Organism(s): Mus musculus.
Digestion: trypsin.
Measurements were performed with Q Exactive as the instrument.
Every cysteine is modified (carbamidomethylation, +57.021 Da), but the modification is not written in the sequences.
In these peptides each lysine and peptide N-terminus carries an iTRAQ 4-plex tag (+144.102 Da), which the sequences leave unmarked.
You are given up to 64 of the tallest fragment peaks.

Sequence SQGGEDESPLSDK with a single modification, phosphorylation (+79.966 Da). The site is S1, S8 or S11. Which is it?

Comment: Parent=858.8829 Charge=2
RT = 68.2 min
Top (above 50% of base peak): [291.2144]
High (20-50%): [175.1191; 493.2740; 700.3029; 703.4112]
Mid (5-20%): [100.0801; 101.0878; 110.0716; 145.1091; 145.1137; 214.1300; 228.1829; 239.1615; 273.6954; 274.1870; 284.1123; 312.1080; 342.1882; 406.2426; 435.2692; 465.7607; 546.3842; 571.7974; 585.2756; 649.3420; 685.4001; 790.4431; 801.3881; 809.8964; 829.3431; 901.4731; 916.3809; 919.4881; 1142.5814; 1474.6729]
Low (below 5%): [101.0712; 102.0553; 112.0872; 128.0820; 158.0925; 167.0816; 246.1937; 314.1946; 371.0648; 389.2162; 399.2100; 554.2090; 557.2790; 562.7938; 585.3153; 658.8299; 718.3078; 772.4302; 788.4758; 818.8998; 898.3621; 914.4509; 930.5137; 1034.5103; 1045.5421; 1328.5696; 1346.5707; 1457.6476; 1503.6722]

Answer: S1 (S[+79.9663]QGGEDESPLSDK). Modification at S1 explains b1+ at 312.1080, y6+ at 790.4431 and y7+ at 919.4881; modification at S8 does not. The fragment evidence, y3+ at 493.2740, y5+ at 703.4112 and y6+ at 790.4431, agrees with S1 but not with S11.

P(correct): 99%
Assigned peaks:
mz,ion
291.2144,y1+
406.2426,y2+
493.2740,y3+
703.4112,y5+
790.4431,y6+
919.4881,y7+
1034.5103,y8+
312.1080,b1+
554.2090,b4+
274.1870,y1-NH3+
389.2162,y2-NH3+
685.4001,y5-H2O+
772.4302,y6-H2O+
901.4731,y7-H2O+
342.1882,b2-H3PO4+
399.2100,b3-H3PO4+
585.2756,b5-H3PO4+
700.3029,b6-H3PO4+
829.3431,b7-H3PO4+
916.3809,b8-H3PO4+
1328.5696,b12-H3PO4+
284.1123,a1+
809.8964,precursor-H3PO4++
101.0712,Imm-Q
102.0553,Imm-E
145.1091,intact tag